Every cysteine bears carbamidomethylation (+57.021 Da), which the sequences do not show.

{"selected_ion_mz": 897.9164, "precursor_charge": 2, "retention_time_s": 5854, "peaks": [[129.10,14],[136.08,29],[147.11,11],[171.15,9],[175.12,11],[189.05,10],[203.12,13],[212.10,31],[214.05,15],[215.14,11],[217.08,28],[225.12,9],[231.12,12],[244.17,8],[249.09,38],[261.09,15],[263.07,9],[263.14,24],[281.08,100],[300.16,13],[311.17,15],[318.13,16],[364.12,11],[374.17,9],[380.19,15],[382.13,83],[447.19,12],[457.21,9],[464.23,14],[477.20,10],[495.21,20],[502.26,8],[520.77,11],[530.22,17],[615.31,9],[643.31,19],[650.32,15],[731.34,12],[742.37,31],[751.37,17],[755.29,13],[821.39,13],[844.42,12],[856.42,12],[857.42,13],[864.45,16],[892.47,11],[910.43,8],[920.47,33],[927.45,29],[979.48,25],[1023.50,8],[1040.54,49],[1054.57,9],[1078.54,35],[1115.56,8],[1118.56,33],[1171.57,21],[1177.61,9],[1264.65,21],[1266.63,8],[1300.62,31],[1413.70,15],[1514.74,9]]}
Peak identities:
281.08,y2+
382.13,y3+
495.21,y4+
755.29,y6+
530.22,b5+
643.31,b6+
742.37,b7+
856.42,b8+
927.45,b9+
464.23,b9++
1040.54,b10+
520.77,b10++
1171.57,b11+
1300.62,b12+
1413.70,b13+
1514.74,b14+
217.08,y2-CH4SO+
263.07,y2-H2O+
318.13,y3-CH4SO+
364.12,y3-H2O+
477.20,y4-H2O+
910.43,b9-NH3+
1023.50,b10-NH3+
615.31,a6+
215.14,int. LT
249.09,int. TM[Oxidation]
261.09,int. ME
374.17,int. IME
Likeliest peptide: KNDGDIVNAIMELTM[Oxidation]D (prob. 99%)
Calculated mass: 1793.8176 Da; Error: +0.4 ppm; Share of listed intensity explained: 54%; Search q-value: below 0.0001; Protein's organism: Ectocarpus siliculosus; Measured neutral mass: 1793.818 Da; Order not shown by the fragments: K1-D5, M15-D16

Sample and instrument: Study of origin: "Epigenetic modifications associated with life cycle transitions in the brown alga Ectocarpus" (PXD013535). Origin (species): Ectocarpus siliculosus. Sample details: strain: Ec32; material: histones from isolated nuclei; extract: acid-extracted histones, SDS-PAGE gel band, protease digest. Proteins were subjected to digestion with trypsin. Acquired on Q Exactive HF-X with HCD.